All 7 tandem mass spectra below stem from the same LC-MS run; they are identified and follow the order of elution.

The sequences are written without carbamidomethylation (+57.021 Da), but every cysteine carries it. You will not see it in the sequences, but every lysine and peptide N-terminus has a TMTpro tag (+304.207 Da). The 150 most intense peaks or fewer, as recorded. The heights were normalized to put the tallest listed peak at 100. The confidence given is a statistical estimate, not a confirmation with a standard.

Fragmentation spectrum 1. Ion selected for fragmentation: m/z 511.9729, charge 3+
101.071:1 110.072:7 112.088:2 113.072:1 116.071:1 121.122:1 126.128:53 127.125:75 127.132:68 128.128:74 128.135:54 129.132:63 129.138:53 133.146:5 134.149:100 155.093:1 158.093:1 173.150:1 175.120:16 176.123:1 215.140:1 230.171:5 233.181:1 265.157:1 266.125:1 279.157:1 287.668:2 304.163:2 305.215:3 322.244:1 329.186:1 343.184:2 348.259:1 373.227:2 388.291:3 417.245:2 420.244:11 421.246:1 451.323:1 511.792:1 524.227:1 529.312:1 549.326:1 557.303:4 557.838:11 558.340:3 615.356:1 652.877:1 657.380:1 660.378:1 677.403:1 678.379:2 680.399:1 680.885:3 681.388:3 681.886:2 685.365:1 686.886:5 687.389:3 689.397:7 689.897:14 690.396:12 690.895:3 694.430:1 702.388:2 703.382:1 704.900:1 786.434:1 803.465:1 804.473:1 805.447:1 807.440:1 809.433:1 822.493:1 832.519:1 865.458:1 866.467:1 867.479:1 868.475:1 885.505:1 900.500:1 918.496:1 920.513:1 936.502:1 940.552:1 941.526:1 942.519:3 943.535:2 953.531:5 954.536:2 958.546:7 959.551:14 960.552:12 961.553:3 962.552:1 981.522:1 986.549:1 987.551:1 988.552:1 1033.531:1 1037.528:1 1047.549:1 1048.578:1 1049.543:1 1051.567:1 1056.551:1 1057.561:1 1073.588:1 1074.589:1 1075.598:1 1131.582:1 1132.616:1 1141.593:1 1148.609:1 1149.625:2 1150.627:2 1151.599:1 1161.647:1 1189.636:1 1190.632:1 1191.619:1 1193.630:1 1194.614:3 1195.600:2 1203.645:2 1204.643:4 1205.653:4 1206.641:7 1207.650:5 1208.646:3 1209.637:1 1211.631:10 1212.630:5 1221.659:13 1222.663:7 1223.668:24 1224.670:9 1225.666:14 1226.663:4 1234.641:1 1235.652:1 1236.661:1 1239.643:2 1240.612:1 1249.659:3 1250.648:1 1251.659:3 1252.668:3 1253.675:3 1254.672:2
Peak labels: 101.071 (Q immonium), 110.072 (H immonium), 112.088 (R-NH3 immonium), 126.128 (tag reporter), 127.125 (tag reporter), 127.132 (tag reporter), 128.128 (tag reporter), 128.135 (tag reporter), 129.132 (tag reporter), 129.138 (tag reporter), 133.146 (tag reporter), 134.149 (tag reporter), 158.093 (y1-NH3), 175.120 (y1), 176.123 (y1 M+1), 279.157 (b2++), 304.163 (y2), 305.215 (cleaved tag), 343.184 (b3++), 417.245 (y3), 420.244 (b1), 421.246 (b1 M+1), 529.312 (a2), 549.326 (y6-NH3++), 557.303 (b2), 557.838 (y6++), 558.340 (y6++ M+1), 680.399 (b6++), 685.365 (b3), 832.519 (y4-NH3)
Putative IDs: {"DHQKLER": 0.99}
Modifications: only the fixed ones
Monoisotopic mass: 1532.8920 Da

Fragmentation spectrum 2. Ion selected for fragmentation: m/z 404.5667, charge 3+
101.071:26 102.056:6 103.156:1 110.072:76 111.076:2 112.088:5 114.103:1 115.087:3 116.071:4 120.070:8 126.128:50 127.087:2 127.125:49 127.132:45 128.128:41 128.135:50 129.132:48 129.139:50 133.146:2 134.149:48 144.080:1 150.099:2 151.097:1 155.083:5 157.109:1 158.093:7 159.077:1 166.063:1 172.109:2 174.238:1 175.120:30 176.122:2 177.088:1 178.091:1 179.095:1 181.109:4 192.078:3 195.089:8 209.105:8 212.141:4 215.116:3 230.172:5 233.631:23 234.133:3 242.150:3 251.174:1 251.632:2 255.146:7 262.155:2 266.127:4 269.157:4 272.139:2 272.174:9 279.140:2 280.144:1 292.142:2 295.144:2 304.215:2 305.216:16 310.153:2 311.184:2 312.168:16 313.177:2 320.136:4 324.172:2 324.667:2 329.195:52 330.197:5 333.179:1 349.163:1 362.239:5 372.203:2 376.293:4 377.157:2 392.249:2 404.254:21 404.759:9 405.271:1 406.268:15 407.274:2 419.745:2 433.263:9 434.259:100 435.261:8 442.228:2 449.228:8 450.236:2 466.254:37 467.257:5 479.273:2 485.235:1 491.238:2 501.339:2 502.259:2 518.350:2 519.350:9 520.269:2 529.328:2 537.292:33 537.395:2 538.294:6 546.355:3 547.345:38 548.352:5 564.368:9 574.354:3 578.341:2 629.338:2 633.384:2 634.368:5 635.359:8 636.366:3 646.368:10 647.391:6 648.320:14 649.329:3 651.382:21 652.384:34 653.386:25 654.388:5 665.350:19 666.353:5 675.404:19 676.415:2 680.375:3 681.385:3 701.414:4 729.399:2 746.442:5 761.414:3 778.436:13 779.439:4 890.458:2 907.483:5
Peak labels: 101.071 (Q immonium), 102.056 (E immonium), 110.072 (H immonium), 111.076 (H immonium M+1), 112.088 (R-NH3 immonium), 126.128 (tag reporter), 127.087 (internal GP-CO), 127.125 (tag reporter), 127.132 (tag reporter), 128.128 (tag reporter), 128.135 (tag reporter), 129.132 (tag reporter), 129.139 (tag reporter), 133.146 (tag reporter), 134.149 (tag reporter), 155.083 (internal GP), 157.109 (y1-H2O), 158.093 (y1-NH3), 175.120 (y1), 176.122 (y1 M+1), 181.109 (internal AH-CO), 195.089 (internal HG), 209.105 (internal AH), 233.631 (y4++), 234.133 (y4++ M+1), 242.150 (internal IQ), 255.146 (y2-NH3), 266.127 (internal AHG), 272.174 (y2), 292.142 (internal HGP), 305.216 (cleaved tag), 311.184 (y3-H2O), 312.168 (y3-NH3), 324.667 (y6-NH3++), 329.195 (y3), 330.197 (y3 M+1), 333.179 (y6++), 406.268 (a1), 407.274 (a1 M+1), 434.259 (b1), 435.261 (b1 M+1), 449.228 (y4-NH3), 466.254 (y4), 467.257 (y4 M+1), 519.350 (a2), 520.269 (y5-NH3), 529.328 (b2-H2O), 537.292 (y5), 538.294 (y5 M+1), 547.345 (b2), 548.352 (b2 M+1), 648.320 (y6-NH3), 649.329 (y6-NH3 M+1), 665.350 (y6), 666.353 (y6 M+1), 675.404 (b3), 746.442 (b4), 761.414 (y7-NH3), 778.436 (y7), 779.439 (y7 M+1)
Putative IDs: {"EIQAHGPR": 0.99}
Modifications: only the fixed ones
Monoisotopic mass: 1210.6743 Da
Organism: Mus musculus

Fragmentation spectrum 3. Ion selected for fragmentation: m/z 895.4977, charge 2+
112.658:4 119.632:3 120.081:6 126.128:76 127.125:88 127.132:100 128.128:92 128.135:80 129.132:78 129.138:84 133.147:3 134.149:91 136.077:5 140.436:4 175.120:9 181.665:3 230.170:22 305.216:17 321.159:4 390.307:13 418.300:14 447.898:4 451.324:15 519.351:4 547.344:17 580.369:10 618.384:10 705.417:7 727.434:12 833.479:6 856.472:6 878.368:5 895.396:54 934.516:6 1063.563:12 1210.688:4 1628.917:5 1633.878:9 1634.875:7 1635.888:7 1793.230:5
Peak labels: 120.081 (F immonium), 126.128 (tag reporter), 127.125 (tag reporter), 127.132 (tag reporter), 128.128 (tag reporter), 128.135 (tag reporter), 129.132 (tag reporter), 129.138 (tag reporter), 133.147 (tag reporter), 134.149 (tag reporter), 305.216 (cleaved tag), 390.307 (a1), 418.300 (b1), 451.324 (y1), 519.351 (a2), 547.344 (b2), 580.369 (y2), 618.384 (b3), 705.417 (b4), 727.434 (y3), 833.479 (b5), 856.472 (y4), 934.516 (b6), 1063.563 (b7)
Putative IDs: {"IEASQTEFEK": 0.99}
Modifications: only the fixed ones
Monoisotopic mass: 1788.9755 Da
Organism: Mus musculus

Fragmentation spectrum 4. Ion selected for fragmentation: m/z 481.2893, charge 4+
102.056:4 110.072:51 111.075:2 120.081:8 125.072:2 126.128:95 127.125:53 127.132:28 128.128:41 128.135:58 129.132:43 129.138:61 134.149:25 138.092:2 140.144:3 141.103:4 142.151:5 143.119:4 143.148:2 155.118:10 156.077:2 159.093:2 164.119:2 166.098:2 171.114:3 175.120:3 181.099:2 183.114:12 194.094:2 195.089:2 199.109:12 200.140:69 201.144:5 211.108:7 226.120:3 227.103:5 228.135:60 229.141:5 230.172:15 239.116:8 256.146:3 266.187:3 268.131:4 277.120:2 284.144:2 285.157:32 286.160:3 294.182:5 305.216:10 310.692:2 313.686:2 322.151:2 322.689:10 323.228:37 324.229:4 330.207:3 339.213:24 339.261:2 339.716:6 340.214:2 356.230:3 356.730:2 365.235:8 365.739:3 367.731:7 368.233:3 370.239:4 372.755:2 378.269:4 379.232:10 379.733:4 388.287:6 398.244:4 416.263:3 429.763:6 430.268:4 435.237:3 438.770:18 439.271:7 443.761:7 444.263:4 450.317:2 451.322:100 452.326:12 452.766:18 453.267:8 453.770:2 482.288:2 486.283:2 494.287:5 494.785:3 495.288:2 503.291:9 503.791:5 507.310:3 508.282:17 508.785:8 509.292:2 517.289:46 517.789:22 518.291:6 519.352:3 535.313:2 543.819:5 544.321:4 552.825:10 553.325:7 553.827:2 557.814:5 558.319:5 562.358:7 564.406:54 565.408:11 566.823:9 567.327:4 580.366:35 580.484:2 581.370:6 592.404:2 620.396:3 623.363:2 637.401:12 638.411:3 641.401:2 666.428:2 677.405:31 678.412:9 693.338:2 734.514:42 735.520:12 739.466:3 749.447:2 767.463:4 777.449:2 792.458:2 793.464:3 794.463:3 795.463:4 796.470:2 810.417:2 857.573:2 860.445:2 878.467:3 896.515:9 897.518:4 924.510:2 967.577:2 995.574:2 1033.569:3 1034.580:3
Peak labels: 102.056 (E immonium), 110.072 (H immonium), 111.075 (H immonium M+1), 120.081 (F immonium), 126.128 (tag reporter), 127.125 (tag reporter), 127.132 (tag reporter), 128.128 (tag reporter), 128.135 (tag reporter), 129.132 (tag reporter), 129.138 (tag reporter), 134.149 (tag reporter), 305.216 (cleaved tag), 313.686 (b3-H2O++), 322.689 (b3++), 330.207 (y3-H2O++), 339.213 (y3++), 339.716 (y3++ M+1), 379.232 (b4++), 379.733 (b4++ M+1), 443.761 (b5-H2O++), 444.263 (b5-H2O++ M+1), 451.322 (y1), 452.326 (y1 M+1), 452.766 (b5++), 453.267 (b5++ M+1), 453.770 (b5++ M+2), 508.282 (b6-H2O++), 508.785 (b6-H2O++ M+1), 517.289 (b6++), 517.789 (b6++ M+1), 518.291 (b6++ M+2), 557.814 (b7-H2O++), 558.319 (b7-H2O++ M+1), 562.358 (y2-H2O), 566.823 (b7++), 567.327 (b7++ M+1), 580.366 (y2), 581.370 (y2 M+1), 623.363 (b8++), 1033.569 (b6), 1034.580 (b6 M+1)
Putative IDs: {"HTTIFEVLPEK": 0.99}
Modifications: only the fixed ones
Monoisotopic mass: 1921.1170 Da

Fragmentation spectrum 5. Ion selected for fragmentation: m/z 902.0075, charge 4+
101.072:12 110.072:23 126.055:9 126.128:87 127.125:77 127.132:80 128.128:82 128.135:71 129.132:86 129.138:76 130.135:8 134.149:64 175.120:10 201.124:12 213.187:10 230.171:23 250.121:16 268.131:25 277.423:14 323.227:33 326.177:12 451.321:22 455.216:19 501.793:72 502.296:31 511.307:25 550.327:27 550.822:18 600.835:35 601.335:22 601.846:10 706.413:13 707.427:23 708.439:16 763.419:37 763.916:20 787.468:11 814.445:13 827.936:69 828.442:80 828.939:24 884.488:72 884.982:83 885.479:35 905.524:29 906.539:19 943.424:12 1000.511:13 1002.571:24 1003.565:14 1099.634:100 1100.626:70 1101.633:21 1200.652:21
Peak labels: 101.072 (Q immonium), 110.072 (H immonium), 126.128 (tag reporter), 127.125 (tag reporter), 127.132 (tag reporter), 128.128 (tag reporter), 128.135 (tag reporter), 129.132 (tag reporter), 129.138 (tag reporter), 130.135 (tag reporter), 134.149 (tag reporter), 175.120 (y1), 201.124 (internal LS), 326.177 (y3-NH3), 455.216 (internal PLDE), 501.793 (y10++), 502.296 (y10++ M+1), 511.307 (y5), 550.327 (y11++), 600.835 (b9++), 601.335 (b9++ M+1), 707.427 (y7), 763.419 (b12++), 763.916 (b12++ M+1), 827.936 (b13++), 828.442 (b13++ M+1), 828.939 (b13++ M+2), 884.488 (b14++), 884.982 (b14++ M+1), 885.479 (b14++ M+2), 905.524 (y9), 1002.571 (y10), 1099.634 (y11), 1200.652 (b9)
Putative IDs: {"HGLSSVDSLPLDELPSTVQLLPPPTPVPAPAR": 0.90}
Modifications: only the fixed ones
Monoisotopic mass: 3603.9837 Da
Organism: Mus musculus

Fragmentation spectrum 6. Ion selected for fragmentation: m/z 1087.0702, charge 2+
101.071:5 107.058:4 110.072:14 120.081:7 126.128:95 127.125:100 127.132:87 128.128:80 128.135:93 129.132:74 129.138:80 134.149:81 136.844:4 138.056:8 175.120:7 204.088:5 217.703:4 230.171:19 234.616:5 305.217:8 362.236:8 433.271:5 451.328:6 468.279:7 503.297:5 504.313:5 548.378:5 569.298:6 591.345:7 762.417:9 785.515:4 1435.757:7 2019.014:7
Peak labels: 120.081 (F immonium), 126.128 (tag reporter), 127.125 (tag reporter), 127.132 (tag reporter), 128.128 (tag reporter), 128.135 (tag reporter), 129.132 (tag reporter), 129.138 (tag reporter), 134.149 (tag reporter), 175.120 (y1), 305.217 (cleaved tag), 362.236 (b1), 433.271 (b2), 503.297 (y4), 504.313 (b3), 591.345 (b4)
Putative IDs: {"GAASFGTSTAMAALELTNR": 0.90}
Modifications: only the fixed ones
Monoisotopic mass: 2172.1170 Da
Organism: Mus musculus

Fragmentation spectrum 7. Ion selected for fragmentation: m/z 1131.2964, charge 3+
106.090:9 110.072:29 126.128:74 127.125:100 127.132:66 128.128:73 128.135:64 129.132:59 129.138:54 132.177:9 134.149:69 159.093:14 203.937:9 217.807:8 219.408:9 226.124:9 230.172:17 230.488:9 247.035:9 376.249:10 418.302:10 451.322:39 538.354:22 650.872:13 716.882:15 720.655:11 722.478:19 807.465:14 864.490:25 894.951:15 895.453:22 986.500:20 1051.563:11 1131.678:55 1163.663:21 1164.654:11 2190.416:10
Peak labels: 110.072 (H immonium), 126.128 (tag reporter), 127.125 (tag reporter), 127.132 (tag reporter), 128.128 (tag reporter), 128.135 (tag reporter), 129.132 (tag reporter), 129.138 (tag reporter), 134.149 (tag reporter), 159.093 (W immonium), 376.249 (b1), 451.322 (y1), 538.354 (y2), 650.872 (b9++), 722.478 (y4), 807.465 (b5), 864.490 (b6), 894.951 (b14++), 895.453 (b14++ M+1), 986.500 (b16-NH3++), 1163.663 (b8)
Putative IDs: {"AGNFIGWLHMDGANLSVLLVEQALSK": 0.90}
Modifications: only the fixed ones
Monoisotopic mass: 3390.8619 Da
Organism: Mus musculus

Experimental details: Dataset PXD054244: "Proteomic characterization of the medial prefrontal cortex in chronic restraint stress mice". Material from Mus musculus was analysed. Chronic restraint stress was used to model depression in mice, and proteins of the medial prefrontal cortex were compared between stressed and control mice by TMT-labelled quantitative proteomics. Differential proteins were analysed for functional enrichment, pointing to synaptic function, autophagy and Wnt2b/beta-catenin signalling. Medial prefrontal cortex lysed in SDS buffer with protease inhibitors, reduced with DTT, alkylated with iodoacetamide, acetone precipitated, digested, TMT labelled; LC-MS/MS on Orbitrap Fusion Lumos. Recorded for this sample: material: medial prefrontal cortex. Digestion enzyme: trypsin. Run on Orbitrap Fusion Lumos.